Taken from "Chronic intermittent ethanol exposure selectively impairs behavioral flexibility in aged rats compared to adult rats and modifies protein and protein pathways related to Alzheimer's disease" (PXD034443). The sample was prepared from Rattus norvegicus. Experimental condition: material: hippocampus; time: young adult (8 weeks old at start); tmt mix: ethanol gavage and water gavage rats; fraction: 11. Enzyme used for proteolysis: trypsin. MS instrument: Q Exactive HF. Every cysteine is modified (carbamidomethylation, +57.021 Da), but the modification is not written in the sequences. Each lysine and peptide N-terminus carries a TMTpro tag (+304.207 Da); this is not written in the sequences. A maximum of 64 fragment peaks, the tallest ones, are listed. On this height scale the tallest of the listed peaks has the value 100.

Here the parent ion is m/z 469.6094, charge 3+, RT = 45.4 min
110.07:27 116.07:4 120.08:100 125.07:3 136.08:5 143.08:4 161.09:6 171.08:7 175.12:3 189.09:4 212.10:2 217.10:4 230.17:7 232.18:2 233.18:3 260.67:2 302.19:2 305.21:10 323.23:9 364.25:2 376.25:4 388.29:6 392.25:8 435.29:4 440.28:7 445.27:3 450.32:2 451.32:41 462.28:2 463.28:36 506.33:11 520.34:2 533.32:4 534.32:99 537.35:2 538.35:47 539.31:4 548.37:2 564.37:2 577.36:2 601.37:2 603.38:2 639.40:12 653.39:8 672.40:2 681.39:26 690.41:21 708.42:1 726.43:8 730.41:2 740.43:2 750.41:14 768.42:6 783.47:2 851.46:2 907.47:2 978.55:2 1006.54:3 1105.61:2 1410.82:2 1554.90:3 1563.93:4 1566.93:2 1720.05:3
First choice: SAAFSTSK [0.99]
Modified residues: only the fixed ones
Formula: C50[13C]14H105N11[15N]4O19
Monoisotopic mass: 1405.8062 Da
Mass error: +0.1 ppm
Explained intensity: 74%
Bond coverage: 7 of 7
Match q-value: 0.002
Source protein: Synergin gamma (Synrg, Q9JKC9)
Neutral mass: 1405.806 Da
Termini: one end was not made by the enzyme
Order not shown by the fragments: none
Annotation:
120.08  imm(F)
534.32  b3
538.35  y2
451.32  y1
463.28  b2
681.39  b4
750.41  b5-H2O
639.40  y3
506.33  a3
305.21  whole tag
392.25  b1
653.39  a4
726.43  y4
171.08  ST-H2O internal
768.42  b5
161.09  ST-CO internal
143.08  AA internal
189.09  ST internal
435.29  a2
445.27  b2-H2O
520.34  y2-H2O
260.67  y2-H2O^2+
740.43  a5
364.25  a1
851.46  b6-H2O
708.42  y4-H2O